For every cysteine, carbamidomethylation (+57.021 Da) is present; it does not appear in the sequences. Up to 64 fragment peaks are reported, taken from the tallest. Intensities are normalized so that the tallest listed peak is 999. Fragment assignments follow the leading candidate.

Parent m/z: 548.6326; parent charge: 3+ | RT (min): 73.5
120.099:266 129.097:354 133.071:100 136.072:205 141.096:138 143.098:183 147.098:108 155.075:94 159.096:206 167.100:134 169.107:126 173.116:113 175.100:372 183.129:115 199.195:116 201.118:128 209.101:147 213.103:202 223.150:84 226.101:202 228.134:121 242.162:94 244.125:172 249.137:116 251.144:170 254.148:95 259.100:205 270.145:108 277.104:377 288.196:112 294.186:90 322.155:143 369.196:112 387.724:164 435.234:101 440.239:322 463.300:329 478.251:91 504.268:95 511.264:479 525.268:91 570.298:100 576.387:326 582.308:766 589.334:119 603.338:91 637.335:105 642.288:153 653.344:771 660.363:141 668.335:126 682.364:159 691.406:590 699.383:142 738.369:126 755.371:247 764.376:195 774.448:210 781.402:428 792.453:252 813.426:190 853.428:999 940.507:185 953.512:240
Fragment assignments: {"223.150": "b4-H2O++", "251.144": "b2+", "369.196": "y3+", "387.724": "b7-H2O++", "440.239": "y4+", "463.300": "b4+", "511.264": "y5+", "576.387": "b5+", "582.308": "y6+", "653.344": "y7+", "691.406": "b6+", "764.376": "y8-NH3+", "774.448": "b7-H2O+", "781.402": "y8+", "792.453": "b7+"}
Call: HLVLLDTAQAAAAGHR
Confidence: very high
Other candidates: none
Modifications: none
Molecular formula: C71H118N24O21
Explained intensity: 38%
Bond coverage: 11 of 15
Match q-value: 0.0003
Protein's organism: Homo sapiens
Neutral mass: 1642.876 Da
Order not fixed by the main ion series: H1-L2, V3-L4, G14-R16

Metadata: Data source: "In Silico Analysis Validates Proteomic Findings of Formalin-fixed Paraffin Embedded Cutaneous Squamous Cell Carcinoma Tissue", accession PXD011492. The sample comes from Homo sapiens. Sample conditions: material: skin tissue, formalin-fixed paraffin-embedded, laser-capture microdissected; clinical group: cutaneous squamous cell carcinoma tumor. The digest was prepared with trypsin. Instrument: LTQ Orbitrap.